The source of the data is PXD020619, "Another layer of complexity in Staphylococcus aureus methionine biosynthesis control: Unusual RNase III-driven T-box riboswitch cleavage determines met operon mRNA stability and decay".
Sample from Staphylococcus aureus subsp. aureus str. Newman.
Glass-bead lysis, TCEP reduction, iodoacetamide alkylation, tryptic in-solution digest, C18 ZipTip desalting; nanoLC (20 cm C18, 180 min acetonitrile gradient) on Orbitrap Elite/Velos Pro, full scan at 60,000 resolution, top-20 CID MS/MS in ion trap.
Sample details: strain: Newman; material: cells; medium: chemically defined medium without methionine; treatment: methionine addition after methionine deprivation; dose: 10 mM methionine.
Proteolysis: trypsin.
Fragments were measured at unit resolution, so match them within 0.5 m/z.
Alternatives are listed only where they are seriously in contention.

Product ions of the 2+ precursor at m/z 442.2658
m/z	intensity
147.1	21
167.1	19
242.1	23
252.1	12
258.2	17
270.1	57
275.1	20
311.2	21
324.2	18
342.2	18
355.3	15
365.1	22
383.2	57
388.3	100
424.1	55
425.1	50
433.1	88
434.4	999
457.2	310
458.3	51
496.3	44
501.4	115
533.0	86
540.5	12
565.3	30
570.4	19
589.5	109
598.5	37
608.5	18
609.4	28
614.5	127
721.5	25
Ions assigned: 147.1 y1, 388.3 y3, 501.4 y4, 614.5 y5, 270.1 b2, 383.2 b3, 496.3 b4, 609.4 b5, 365.1 b3-H2O, 242.1 a2, 433.1 precursor-H2O²⁺
Best match: [Delta:H(2)C(2)]-ENLLLQK
Match confidence: leaning
Next best: -
Measured neutral mass: 882.517 Da